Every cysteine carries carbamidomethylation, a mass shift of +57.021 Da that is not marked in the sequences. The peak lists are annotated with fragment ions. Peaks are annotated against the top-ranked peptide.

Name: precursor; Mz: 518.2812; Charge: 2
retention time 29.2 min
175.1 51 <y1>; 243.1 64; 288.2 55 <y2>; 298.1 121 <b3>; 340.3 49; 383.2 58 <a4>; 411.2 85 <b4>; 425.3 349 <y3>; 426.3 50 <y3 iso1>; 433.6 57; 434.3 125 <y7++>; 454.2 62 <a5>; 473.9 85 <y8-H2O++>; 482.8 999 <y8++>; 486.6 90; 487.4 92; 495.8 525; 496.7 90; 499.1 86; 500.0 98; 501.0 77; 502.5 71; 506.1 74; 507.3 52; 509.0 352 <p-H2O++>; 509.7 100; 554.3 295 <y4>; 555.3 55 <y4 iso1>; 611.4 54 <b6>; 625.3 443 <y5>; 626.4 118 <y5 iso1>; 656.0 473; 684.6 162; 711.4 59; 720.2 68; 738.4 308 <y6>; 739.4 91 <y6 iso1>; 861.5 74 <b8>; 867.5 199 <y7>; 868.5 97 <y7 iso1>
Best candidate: APELAEHLR
Chance of being right: 0.99
Close rivals: none
Theoretical neutral mass: 1034.5509 Da
Precursor error: -2.9 ppm
Matched intensity: 64%
Cleavages seen: 8 of 8
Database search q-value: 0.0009
Protein: UPF0182 protein Rv3193c (Rv3193c, P9WFL3)
Position in protein: 689-697
Species: Mycobacterium tuberculosis
Precursor neutral mass: 1034.548 Da

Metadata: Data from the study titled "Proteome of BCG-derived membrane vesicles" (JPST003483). The biological material was derived from Mycobacterium tuberculosis variant bovis BCG. Vesicle proteins (10 µg) separated by 12% SDS-PAGE, Coomassie stained, 4 gel pieces per lane excised, reduced, alkylated, trypsin in-gel digested; nanoLC-MS/MS on Orbitrap Velos Pro with Advance UHPLC. Sample conditions: strain: BCG; material: membrane vesicles; extract: SDS-PAGE in-gel tryptic digest. Digestion: trypsin. Note that the instrument was LTQ Orbitrap Velos Pro. The fragment scans are low resolution (about ±0.5 m/z).